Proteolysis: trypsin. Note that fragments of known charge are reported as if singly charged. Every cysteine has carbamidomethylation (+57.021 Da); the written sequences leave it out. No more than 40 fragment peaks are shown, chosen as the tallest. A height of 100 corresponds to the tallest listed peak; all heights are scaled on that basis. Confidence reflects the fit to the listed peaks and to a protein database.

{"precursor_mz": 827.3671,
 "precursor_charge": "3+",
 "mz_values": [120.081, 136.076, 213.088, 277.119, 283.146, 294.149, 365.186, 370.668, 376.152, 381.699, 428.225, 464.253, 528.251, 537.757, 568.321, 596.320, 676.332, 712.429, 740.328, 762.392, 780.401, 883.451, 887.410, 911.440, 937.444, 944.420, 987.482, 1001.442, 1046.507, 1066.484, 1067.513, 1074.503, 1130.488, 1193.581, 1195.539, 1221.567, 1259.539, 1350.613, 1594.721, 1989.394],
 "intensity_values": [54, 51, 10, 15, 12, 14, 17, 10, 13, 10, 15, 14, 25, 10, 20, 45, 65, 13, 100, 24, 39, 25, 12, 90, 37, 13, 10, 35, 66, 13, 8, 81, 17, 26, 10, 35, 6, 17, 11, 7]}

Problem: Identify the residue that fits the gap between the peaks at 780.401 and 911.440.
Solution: Subtraction gives 131.039, which matches the residue mass of methionine (M) (131.040).

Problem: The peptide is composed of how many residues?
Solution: Peptide length = 22 residues.

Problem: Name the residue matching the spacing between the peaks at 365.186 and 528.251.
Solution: The gap amounts to 163.065; the matching residue is tyrosine (Y) at residue mass 163.063.

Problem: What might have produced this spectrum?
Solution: GRDVPAPSMYFEEGGFPDYAM(+15.99)K
Chance of being right: 0.99

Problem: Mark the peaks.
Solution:
y6 740.328
b9 911.440
b10 1074.503
a10 1046.507
b7-NH3 676.332
Imm-F 120.081
Imm-Y 136.076
b6 596.320
b8 780.401
y9-CH4SO 937.444
y9 1001.442
b11 1221.567
a11 1193.581
y4 528.251
a9 883.451
b8-H2O 762.392
a6 568.321
y3 365.186
y10 1130.488
b12 1350.613
y2-NH3 277.119
b4 428.225
y2 294.149
y4-CH4SO 464.253
internal-PDY 376.152
y10-CH4SO 1066.484
y8 944.420
y7 887.410
b10^2 537.757
y6^2 370.668
b8-H2O^2 381.699
internal-PD 213.088
y11 1259.539

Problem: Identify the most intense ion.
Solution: Peak m/z 740.328 -> y6: the last 6 residues (PDYAMK), charge 1+.

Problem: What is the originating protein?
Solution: RNA helicase (LOC118272440, A0A9R0D8X8, Spodoptera frugiperda), residues 132 to 153; the same sequence is also encoded elsewhere (other genes: 2).

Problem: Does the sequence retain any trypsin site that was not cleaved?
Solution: 1 altogether: after R2.

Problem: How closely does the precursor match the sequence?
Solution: With a calculated m/z of 827.3681, the error comes to -1.2 ppm.